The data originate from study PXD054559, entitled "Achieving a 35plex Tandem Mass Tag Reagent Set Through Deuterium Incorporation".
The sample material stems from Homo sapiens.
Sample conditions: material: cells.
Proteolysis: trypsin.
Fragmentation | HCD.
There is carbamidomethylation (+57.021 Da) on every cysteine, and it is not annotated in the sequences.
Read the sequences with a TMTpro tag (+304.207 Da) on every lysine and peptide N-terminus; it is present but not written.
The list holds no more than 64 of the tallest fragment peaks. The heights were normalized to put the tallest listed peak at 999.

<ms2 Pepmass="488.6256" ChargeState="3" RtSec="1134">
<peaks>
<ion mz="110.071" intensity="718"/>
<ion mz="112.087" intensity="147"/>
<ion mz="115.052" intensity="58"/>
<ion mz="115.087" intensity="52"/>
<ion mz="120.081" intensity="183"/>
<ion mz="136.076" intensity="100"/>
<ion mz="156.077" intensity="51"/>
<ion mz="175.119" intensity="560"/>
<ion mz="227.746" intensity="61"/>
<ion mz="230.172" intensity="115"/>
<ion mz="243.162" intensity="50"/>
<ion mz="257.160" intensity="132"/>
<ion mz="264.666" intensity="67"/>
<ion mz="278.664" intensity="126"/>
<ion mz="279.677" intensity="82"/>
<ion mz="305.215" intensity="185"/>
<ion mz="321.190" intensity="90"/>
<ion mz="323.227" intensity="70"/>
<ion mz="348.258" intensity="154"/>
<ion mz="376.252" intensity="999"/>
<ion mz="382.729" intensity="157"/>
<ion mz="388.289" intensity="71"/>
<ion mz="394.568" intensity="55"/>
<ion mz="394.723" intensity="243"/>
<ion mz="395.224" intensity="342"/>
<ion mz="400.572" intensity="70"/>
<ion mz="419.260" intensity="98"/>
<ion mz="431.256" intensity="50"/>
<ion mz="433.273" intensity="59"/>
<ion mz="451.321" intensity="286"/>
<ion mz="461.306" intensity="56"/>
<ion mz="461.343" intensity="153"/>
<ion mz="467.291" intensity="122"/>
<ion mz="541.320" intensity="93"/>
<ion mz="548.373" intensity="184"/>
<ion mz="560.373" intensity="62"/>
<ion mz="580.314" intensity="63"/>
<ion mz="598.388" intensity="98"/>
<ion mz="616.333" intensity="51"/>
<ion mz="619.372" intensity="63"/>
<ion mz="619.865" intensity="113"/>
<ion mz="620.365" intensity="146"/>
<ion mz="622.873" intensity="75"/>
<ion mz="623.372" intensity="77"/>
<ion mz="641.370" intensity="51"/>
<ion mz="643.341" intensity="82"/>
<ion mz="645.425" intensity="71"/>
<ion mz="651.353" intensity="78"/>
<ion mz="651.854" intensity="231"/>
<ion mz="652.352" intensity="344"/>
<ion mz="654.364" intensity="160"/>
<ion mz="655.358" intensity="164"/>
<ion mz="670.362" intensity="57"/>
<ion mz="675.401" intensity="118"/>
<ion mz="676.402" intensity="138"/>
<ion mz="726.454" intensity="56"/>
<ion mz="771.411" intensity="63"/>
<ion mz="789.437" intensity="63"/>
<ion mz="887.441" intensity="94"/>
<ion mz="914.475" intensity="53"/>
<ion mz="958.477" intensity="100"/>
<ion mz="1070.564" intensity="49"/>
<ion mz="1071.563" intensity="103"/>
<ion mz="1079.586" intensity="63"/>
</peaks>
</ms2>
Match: AHAGPGAFK
Confidence in the match: 99%
Theoretical neutral mass: 1462.8542 Da
Precursor mass error: +0.5 ppm
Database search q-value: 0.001
Protein's organism: Homo sapiens
Neutral mass: 1462.855 Da
Order not fixed by the main ion series: A3-G4, G6-A7
Peak annotations:
- 110.071: Imm-H
- 120.081: Imm-F
- 257.160: b2^2
- 305.215: intact tag
- 321.190: b4^2
- 348.258: a1
- 376.252: b1
- 451.321: y1
- 598.388: y2
- 641.370: b4
- 726.454: y4